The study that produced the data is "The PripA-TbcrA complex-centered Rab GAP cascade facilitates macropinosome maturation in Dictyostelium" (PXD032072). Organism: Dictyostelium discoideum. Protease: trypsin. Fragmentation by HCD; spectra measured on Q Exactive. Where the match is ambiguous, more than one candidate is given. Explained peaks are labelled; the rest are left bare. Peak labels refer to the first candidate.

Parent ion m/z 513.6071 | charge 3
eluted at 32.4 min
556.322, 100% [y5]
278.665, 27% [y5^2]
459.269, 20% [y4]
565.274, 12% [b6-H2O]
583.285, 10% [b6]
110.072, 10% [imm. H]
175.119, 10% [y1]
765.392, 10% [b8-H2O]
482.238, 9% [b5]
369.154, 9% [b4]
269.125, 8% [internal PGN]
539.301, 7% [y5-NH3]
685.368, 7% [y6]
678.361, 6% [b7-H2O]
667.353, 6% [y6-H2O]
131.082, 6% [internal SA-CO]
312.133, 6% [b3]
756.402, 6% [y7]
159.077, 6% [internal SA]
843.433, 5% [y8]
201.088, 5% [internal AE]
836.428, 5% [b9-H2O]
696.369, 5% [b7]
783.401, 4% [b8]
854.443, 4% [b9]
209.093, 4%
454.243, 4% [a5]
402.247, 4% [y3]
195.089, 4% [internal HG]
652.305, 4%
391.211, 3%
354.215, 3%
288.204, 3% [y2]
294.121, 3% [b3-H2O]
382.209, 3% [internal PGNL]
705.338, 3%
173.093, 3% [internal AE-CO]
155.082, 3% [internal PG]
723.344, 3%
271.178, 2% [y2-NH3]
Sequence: SSHGLTLSAEPGNLR
Estimated confidence: almost certain
Theoretical neutral mass: 1537.7849 Da | Precursor error: +9.5 ppm | Share of listed intensity explained: 95% | Backbone bonds with an ion: 12 of 14 | Protein match: Large ribosomal subunit protein eL28 (rpl28, Q9GS21) | Order not fixed by the main ion series: S1-H3